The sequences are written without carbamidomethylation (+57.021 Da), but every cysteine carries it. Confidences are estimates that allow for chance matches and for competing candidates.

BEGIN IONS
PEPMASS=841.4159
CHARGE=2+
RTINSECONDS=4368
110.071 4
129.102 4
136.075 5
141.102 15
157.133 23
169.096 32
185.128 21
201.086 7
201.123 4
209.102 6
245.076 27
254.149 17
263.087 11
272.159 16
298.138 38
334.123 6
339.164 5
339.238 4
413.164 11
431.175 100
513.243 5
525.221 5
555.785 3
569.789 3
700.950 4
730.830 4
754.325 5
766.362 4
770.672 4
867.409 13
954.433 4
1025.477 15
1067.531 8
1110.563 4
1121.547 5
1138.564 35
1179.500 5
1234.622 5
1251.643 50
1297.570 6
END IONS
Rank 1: IASLTQNCHIIPAED (0.99)
Error: +1.9 ppm | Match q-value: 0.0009 | Species: Equus caballus | Measured neutral mass: 1680.817 Da | Termini: one end was not made by the enzyme | Residues whose order the peaks leave open: I1-A2, T5-N7, C8-H9, E14-D15
Interpreted peaks:
mz,ion
263.087,y2
334.123,y3
431.175,y4
954.433,y8
1297.570,y11
185.128,b2
272.159,b3
1025.477,b9
513.243,b9^2
1138.564,b10
569.789,b10^2
1251.643,b11
245.076,y2-18
413.164,y4-18
1179.500,y10-17
254.149,b3-18
1121.547,b10-17
1234.622,b11-17
157.133,a2
1110.563,a10
141.102,internal-PA-28
169.096,internal-PA
201.086,internal-AE
201.123,internal-SL
298.138,internal-PAE
525.221,internal-NCHI
110.071,imm H

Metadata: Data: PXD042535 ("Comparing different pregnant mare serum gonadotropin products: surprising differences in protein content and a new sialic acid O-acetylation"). Organism: Equus caballus. The sample: material: pregnant mare serum gonadotropin product; product: company D. Proteins were digested with trypsin. Run on Q Exactive.